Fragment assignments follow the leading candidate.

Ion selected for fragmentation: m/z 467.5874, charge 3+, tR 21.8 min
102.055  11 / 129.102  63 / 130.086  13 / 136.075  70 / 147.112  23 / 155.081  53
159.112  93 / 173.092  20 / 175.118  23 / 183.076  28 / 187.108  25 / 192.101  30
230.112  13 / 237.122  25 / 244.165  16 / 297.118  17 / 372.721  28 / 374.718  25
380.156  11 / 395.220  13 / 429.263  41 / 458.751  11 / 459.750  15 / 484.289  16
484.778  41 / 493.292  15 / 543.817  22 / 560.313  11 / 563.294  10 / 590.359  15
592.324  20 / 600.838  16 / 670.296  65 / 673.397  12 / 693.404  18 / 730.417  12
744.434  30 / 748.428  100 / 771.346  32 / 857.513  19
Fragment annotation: {"y(1)": 147.112, "y(4)": 560.313, "y(5)": 673.397, "y(6)": 744.434, "y(6)^2": 372.721, "y(7)": 857.513, "y(7)^2": 429.263, "y(8)^2": 493.292, "y(9)^2": 543.817, "y(10)^2": 600.838, "y(1)-18": 129.102, "y(1)-17": 130.086, "y(8)-18^2": 484.289, "y(8)-17^2": 484.778, "y(10)-17^2": 592.324, "b(2)-18": 183.076, "b(3)-18": 297.118, "a(1)": 102.055, "a(2)": 173.092}
Best candidate: EANTQLAIRQEK 99%
Modifications: none
Elemental formula: C58H101N19O21
Calculated mass: 1399.7419 Da
Precursor mass error: -1.1 ppm
Bond coverage: 8 of 11
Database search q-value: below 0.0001

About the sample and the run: Taxon: Maribacter sp. MAR_2009_72. Experimental condition: strain: MAR_2009_72 (DSM 29384); material: cells; medium: HaHa_100V with 0.3 g/L casamino acids; treatment: galactose; dose: 2 g/L; time: harvest at OD600 0.25. The protease used was trypsin. Measured on Q Exactive HF (HCD).